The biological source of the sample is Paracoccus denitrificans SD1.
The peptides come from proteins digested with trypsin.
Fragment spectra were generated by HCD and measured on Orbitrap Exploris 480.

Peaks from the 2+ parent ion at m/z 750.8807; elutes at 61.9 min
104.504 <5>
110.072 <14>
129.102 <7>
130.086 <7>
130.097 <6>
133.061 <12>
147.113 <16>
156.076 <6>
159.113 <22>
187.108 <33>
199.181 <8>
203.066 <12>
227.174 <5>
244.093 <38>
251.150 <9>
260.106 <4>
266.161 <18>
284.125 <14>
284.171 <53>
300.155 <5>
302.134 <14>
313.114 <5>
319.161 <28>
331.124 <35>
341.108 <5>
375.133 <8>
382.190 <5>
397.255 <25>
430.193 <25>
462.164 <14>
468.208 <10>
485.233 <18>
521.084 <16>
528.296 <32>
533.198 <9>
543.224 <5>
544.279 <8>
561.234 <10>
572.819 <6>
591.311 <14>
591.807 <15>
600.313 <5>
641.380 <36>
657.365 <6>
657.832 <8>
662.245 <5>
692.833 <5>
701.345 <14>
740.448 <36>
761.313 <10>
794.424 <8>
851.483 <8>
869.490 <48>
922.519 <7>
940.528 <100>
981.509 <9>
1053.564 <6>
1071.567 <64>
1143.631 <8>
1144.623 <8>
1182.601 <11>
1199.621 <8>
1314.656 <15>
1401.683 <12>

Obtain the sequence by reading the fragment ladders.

At charge 2+, a precursor m/z of 750.8807 gives a neutral mass of 1499.747 Da.

y series read C-terminus first; origin at water plus a proton (19.018):
y1 147.113: +128.095 = K
y2 284.171: +137.058 = H
y3 397.255: +113.084 = L/I
y4 528.296: +131.041 = M
y5 641.380: +113.084 = L/I
y6 740.448: +99.068 = V
y7 869.490: +129.042 = E
y8 940.528: +71.038 = A
y9 1071.567: +131.039 = M
y10 1199.621: +128.054 = Q
y11 1314.656: +115.035 = D
y12 1401.683: +87.027 = S
Remainder from the last y ion to MH+: 99.07 = V

Series: b; read from: N-terminus; start: a proton (1.007):
b2 187.108: +186.101 = a mass that would fit S + V
b3 302.134: +115.026 = D
b4 430.193: +128.059 = Q
b5 561.234: +131.041 = M
b7 761.313: +200.079 = a mass that would fit A + E, or C + P

The peptide that matches is VSDQMAEVLMLHK, with a calculated mass of 1499.748 Da. Caveat: nothing in these steps tells L from I.

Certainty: secure
Interpreted peaks: [(110.07, "imm(H)"), (129.10, "y1-H2O"), (130.09, "y1-NH3"), (147.11, "y1"), (159.11, "a2"), (187.11, "b2"), (203.07, "int SD"), (244.09, "int DQ"), (251.15, "int LH"), (260.11, "int QM"), (266.16, "y2-H2O"), (284.13, "b3-H2O"), (284.17, "y2"), (300.16, "int AEV"), (302.13, "b3"), (313.11, "int SDQ-H2O"), (331.12, "int SDQ"), (375.13, "int DQM"), (382.19, "int MLH"), (397.26, "y3"), (430.19, "b4"), (462.16, "int SDQM"), (528.30, "y4"), (543.22, "b5-H2O"), (561.23, "b5"), (591.31, "y10-H2O^2"), (591.81, "y10-NH3^2"), (600.31, "y10^2"), (641.38, "y5"), (657.83, "y11^2"), (692.83, "y12-NH3^2"), (701.35, "y12^2"), (740.45, "y6"), (761.31, "b7"), (851.48, "y7-H2O"), (869.49, "y7"), (922.52, "y8-H2O"), (940.53, "y8"), (1053.56, "y9-H2O"), (1071.57, "y9"), (1182.60, "y10-NH3"), (1199.62, "y10"), (1314.66, "y11"), (1401.68, "y12")]